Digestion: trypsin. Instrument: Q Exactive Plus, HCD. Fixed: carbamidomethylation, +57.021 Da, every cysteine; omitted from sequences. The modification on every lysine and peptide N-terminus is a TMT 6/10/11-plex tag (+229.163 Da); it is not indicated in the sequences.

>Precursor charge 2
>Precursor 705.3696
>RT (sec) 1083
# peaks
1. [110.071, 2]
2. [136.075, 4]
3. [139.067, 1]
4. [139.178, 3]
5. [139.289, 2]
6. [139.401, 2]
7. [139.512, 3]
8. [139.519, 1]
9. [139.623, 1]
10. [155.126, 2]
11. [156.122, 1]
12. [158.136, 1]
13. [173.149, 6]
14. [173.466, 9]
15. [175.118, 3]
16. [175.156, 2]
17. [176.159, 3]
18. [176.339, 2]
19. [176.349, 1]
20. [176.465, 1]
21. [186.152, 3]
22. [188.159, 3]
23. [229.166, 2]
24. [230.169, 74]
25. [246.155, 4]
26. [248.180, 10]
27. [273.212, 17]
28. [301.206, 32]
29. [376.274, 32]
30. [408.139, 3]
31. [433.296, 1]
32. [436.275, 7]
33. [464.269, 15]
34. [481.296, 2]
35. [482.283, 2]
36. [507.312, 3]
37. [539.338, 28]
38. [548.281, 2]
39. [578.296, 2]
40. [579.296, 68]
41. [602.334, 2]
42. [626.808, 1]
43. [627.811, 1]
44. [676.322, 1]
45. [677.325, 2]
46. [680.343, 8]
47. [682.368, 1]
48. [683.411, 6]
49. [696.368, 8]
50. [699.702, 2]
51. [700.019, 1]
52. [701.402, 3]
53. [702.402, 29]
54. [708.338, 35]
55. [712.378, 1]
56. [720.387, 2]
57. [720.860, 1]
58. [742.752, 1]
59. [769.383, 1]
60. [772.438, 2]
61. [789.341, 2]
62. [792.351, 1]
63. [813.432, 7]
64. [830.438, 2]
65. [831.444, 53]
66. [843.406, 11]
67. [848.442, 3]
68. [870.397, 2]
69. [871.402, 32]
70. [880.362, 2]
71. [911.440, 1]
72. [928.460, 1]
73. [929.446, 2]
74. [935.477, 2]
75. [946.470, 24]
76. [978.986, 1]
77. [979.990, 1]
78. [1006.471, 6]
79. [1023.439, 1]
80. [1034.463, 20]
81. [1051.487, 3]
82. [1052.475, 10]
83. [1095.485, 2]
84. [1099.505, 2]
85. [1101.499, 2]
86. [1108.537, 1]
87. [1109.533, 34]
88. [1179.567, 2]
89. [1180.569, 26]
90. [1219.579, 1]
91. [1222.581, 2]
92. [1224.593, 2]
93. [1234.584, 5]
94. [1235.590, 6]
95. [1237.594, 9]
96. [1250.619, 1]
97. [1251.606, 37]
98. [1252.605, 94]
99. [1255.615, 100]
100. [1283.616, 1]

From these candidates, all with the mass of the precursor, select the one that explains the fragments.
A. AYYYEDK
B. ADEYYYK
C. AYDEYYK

Which one? C, AYDEYYK. A count of matched b and y ions gives 6 for A, 8 for B and 12 for C.

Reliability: confident, 99%
Fragment assignments:
ion	m/z
whole tag	230.169
b3	579.296
y4	831.444
b4	708.338
y6	1109.533
y1	376.274
b1	301.206
b5	871.402
y3	702.402
y2	539.338
y5	946.470
b6	1034.463
a1	273.212
b2	464.269
a5	843.406
a4	680.343
parent-H2O²⁺	696.368
y4-H2O	813.432
a2	436.275
a6	1006.471
Imm-Y	136.075
int YDE	408.139
y5-NH3	929.446
y5-H2O	928.460